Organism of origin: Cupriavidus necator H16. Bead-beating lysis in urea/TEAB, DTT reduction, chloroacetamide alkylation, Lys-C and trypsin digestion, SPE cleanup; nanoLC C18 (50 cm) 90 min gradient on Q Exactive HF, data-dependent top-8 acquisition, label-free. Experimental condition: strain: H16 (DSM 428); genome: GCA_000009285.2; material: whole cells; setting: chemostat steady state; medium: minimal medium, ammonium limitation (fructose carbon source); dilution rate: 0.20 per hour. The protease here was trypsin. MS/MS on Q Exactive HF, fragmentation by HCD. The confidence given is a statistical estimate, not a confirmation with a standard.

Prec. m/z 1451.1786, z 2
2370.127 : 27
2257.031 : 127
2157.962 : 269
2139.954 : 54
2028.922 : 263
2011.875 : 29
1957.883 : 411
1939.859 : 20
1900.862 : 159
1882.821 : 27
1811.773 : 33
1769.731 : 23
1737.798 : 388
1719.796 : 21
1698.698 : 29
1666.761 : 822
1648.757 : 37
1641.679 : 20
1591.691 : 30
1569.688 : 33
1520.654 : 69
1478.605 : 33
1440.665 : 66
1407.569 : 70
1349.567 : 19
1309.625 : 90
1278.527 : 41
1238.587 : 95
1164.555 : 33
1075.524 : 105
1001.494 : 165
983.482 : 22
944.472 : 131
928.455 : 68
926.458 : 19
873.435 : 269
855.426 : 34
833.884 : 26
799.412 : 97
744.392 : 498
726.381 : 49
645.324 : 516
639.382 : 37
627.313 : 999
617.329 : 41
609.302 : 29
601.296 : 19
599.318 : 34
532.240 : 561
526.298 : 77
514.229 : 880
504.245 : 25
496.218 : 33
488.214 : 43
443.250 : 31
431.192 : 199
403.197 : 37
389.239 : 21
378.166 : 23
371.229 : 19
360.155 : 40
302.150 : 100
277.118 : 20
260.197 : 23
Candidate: (+26.02)-AGFETLVEAGYAPEMAYFEC(+57.02)LHELK
Est. probability: 0.90
Also possible: nothing close
Theoretical neutral mass: 2900.3401 Da; Matched intensity: 93%; Cleavages seen: 20 of 24; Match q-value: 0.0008; Protein match: Ketol-acid reductoisomerase (NADP(+)) (ilvC, Q0KCU2); Position in protein: 208-232; Neutral mass: 2900.343 Da; Residues the ladder does not order: A1-F3, P13-E14, L24-K25
Ions assigned:
m/z 260.197: y2
m/z 277.118: internal-FE
m/z 302.150: b3
m/z 360.155: internal-FET-H2O
m/z 371.229: y3-H2O
m/z 378.166: internal-FET
m/z 389.239: y3
m/z 403.197: a4
m/z 431.192: b4
m/z 443.250: internal-ETLV
m/z 504.245: a5
m/z 514.229: b5-H2O
m/z 526.298: y4
m/z 532.240: b5
m/z 617.329: a6
m/z 627.313: b6-H2O
m/z 639.382: y5
m/z 645.324: b6
m/z 726.381: b7-H2O
m/z 744.392: b7
m/z 799.412: y6
m/z 833.884: y13++
m/z 855.426: b8-H2O
m/z 873.435: b8
m/z 926.458: b9-H2O
m/z 928.455: y7
m/z 944.472: b9
m/z 983.482: b10-H2O
m/z 1001.494: b10
m/z 1075.524: y8
m/z 1164.555: b11
m/z 1238.587: y9
m/z 1309.625: y10
m/z 1440.665: y11
m/z 1648.757: y13-H2O
m/z 1666.761: y13
m/z 1719.796: y14-H2O
m/z 1737.798: y14
m/z 1900.862: y15
m/z 1939.859: y16-H2O
m/z 1957.883: y16
m/z 2011.875: y17-NH3
m/z 2028.922: y17
m/z 2139.954: y18-H2O
m/z 2157.962: y18
m/z 2257.031: y19
m/z 2370.127: y20